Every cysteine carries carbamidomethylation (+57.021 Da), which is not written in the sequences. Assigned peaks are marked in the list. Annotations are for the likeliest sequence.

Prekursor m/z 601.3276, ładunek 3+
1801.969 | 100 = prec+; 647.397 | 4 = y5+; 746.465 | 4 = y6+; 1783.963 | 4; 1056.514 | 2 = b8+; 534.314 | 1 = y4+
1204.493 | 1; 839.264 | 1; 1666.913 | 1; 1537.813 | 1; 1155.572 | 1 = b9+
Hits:
1. HKDSK(+86.04)STWVILHHK	very low
2. HK(+86.04)DSKSTWVILHHK	very low

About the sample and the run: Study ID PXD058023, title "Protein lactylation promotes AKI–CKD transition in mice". Sample organism: Mus musculus. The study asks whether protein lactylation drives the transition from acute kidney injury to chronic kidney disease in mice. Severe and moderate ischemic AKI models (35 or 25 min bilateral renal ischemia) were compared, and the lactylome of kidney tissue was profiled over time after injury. Recorded for this sample: material: kidney. Peptides were generated by digestion with trypsin. Which instrument? timsTOF Pro. Processing: isotope clusters collapsed and converted to charge 1; other peaks left as measured.